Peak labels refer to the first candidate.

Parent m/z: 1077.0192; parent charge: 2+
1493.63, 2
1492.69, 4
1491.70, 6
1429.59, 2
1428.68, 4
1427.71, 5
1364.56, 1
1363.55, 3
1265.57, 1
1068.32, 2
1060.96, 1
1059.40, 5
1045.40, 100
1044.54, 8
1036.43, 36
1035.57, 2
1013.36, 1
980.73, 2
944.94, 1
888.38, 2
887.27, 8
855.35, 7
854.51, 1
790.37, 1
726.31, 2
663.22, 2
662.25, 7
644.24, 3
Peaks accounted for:
790.37 → y6
1491.70 → y12
887.27 → y14++ +R[Label:13C(6)15N(4)]D
662.25 → b5
888.38 → b7 +PE
1363.55 → b11
644.24 → b5-H2O
1059.40 → a9
663.22 → b5 iso1
1364.56 → b11 iso1
Candidate sequences:
1. EK[Label:13C(6)15N(2)]DR[Label:13C(6)15N(4)]DPEAQFEM[Oxidation]PYVVR[Label:13C(6)15N(4)] (probable)
Calculated mass: 2152.0253 Da; Mass error: -0.7 ppm; Cleavages seen: 4 of 16; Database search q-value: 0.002; Stretches of unproven order: E1-D3, R4-D5, P6-E7, A8-E11, M12-R17

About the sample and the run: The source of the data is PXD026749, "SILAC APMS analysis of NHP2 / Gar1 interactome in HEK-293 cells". Sample origin: Homo sapiens. Proteolysis was carried out with trypsin. Source instrument: LTQ Orbitrap Elite. Low-resolution MS/MS; allow 0.5 m/z on fragment masses.